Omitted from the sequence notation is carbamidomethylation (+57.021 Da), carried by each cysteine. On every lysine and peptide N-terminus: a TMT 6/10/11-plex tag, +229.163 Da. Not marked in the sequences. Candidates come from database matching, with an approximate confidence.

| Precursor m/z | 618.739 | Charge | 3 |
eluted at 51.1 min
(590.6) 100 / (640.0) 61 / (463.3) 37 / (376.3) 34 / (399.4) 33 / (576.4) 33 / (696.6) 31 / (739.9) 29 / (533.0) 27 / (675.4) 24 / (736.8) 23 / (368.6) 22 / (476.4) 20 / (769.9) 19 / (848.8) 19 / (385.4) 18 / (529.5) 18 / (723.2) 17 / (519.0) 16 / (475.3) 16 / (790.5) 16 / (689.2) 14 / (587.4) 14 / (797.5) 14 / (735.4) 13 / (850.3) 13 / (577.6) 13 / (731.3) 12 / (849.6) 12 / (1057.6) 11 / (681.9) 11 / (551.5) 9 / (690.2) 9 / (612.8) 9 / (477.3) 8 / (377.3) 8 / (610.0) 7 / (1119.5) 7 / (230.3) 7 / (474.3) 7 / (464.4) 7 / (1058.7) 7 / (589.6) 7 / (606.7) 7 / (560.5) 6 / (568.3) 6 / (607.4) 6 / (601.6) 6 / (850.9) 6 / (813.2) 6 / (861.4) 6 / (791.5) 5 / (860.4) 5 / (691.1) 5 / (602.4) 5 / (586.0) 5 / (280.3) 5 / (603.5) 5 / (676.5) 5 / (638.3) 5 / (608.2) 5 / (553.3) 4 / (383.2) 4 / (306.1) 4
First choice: KPIPGIDVLSK (confident)
Calculated mass: 1853.1959 Da | Share of listed intensity explained: 58% | Backbone bonds with an ion: 9 of 10 | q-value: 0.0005 | Protein's organism: Homo sapiens
Assigned peaks: y1 = 376.3, y1 isotope = 377.3, b3²⁺ = 399.4, y2 = 463.3, y2 isotope = 464.4, b5²⁺ = 476.4, y8²⁺ = 529.5, b6²⁺ = 533.0, y3 = 576.4, y9²⁺ = 586.0, b1 = 587.4, b7²⁺ = 590.6, precursor-H2O³⁺ = 612.8, b8²⁺ = 640.0, y4 = 675.4, y4 isotope = 676.5, b9²⁺ = 696.6, b10²⁺ = 739.9, y5 = 790.5, y5 isotope = 791.5, b3 = 797.5, y8 = 1057.6, y8 isotope = 1058.7

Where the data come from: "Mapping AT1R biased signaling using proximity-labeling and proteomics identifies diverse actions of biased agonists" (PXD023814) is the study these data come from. Source species: Homo sapiens. The sample: material: cells (streptavidin-enriched proximity-labeled proteins); genotype: doxycycline-inducible AT1R-APEX overexpression; extract: biotin-streptavidin enrichment; method: TMT multiplexed labeling, Orbitrap. Proteolysis: trypsin. Ion dissociation was performed by CID. Fragments were measured at unit resolution, so match them within 0.5 m/z.